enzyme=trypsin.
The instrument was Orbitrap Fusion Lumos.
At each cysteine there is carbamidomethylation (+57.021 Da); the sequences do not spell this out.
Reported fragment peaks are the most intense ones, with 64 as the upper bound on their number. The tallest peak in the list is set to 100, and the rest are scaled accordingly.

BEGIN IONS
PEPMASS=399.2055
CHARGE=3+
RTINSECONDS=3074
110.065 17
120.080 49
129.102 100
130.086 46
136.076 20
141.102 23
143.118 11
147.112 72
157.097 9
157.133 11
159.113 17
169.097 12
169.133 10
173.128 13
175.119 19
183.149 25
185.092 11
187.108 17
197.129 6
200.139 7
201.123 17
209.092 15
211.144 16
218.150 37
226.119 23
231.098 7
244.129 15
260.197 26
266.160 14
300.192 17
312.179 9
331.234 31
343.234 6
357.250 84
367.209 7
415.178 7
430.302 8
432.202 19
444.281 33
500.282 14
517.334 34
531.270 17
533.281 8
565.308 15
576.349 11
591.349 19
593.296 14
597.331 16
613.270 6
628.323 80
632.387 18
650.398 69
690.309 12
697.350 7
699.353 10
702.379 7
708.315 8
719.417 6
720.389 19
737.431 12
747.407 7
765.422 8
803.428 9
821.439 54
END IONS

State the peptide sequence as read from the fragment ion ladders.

The 3+ precursor ion, m/z 399.2055, has neutral mass 1194.595 Da.

y ladder (C-terminus first), start = water + proton (19.018):
y1 147.112: +128.094 = K
y2 260.197: +113.085 = L/I
y3 357.250: +97.053 = P
y4 444.281: +87.031 = S
y5 591.349: +147.068 = F
y6 720.389: +129.040 = E
y7 821.439: +101.050 = T
MH+ exceeds the last y ion by 374.16, corresponding to an unread stretch

Sequence with mass gaps: <374.16>TEFSPLK. Each L may be isoleucine.

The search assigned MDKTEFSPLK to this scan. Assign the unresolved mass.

374.16: MDK, 374.162 by calculation
Calculated mass 1194.595 Da; observed 1194.595 Da.

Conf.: almost certain, 99%
Matched peaks:
m/z 129.102: y1-H2O
m/z 357.250: y3
m/z 147.112: y1
m/z 821.439: y7
m/z 120.080: immonium F
m/z 130.086: y1-NH3
m/z 444.281: y4
m/z 260.197: y2
m/z 720.389: y6
m/z 591.349: y5
m/z 803.428: y7-H2O
m/z 702.379: y6-H2O
Likely co-fragmented peptide: HKIEGISVLAK/3 at m/z 398.91, with y2 218.150, b2 266.160, y3 331.234, y4 430.302, y5 517.334, b5 565.308, b7 765.422